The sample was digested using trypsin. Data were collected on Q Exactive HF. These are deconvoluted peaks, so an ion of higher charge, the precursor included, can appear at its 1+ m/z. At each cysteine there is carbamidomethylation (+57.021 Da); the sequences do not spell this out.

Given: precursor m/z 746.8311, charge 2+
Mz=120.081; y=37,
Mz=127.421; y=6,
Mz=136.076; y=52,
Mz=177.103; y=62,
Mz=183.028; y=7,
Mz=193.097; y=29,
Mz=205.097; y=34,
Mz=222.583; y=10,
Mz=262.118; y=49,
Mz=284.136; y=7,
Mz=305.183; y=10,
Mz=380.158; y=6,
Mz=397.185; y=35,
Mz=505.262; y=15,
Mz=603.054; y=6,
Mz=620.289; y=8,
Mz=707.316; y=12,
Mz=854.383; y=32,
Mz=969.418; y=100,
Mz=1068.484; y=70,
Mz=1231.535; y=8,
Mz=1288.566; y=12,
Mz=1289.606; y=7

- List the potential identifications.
  GFGYVDFSDAESAK (99%)

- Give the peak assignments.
  imm. F (120.081); imm. Y (136.076); a2 (177.103); b2 (205.097); b3 (262.118); y3 (305.183); y5 (505.262); y6 (620.289); y7 (707.316); y8 (854.383); y9 (969.418); y10 (1068.484); y11 (1231.535); y12 (1288.566)